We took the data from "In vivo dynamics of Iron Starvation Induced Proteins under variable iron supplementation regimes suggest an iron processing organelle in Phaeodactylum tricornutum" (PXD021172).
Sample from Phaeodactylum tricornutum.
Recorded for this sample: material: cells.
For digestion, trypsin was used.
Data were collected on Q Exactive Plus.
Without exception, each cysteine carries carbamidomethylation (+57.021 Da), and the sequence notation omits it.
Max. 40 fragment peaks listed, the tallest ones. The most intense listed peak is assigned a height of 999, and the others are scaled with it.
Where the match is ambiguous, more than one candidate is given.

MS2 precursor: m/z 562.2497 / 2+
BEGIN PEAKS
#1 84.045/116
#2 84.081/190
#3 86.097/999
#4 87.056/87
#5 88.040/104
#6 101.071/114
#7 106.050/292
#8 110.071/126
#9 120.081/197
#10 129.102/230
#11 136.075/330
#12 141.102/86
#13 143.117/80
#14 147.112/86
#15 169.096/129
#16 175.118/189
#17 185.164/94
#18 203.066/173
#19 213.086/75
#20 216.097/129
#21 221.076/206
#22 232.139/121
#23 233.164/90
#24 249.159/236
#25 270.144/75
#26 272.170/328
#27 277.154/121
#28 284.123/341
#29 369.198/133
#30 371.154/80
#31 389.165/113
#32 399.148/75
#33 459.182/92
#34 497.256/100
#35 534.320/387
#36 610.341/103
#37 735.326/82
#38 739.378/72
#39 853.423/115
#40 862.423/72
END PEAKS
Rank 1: LYSQGADPADS
Confidence: 90%
Modifications: none
Monoisotopic mass: 1122.4829 Da
Annotated peaks: 86.097 -> immonium L/I, 284.123 -> int ADP, 136.075 -> immonium Y, 106.050 -> y1, 249.159 -> a2, 221.076 -> y2, 203.066 -> y2-H2O, 169.096 -> int PA, 216.097 -> int SQ, 277.154 -> b2, 84.045 -> immonium Q-NH3, 101.071 -> immonium Q, 389.165 -> y4, 88.040 -> y1-H2O, 141.102 -> int PA-CO, 735.326 -> b7, 371.154 -> y4-H2O, 399.148 -> int DPAD, 213.086 -> int DP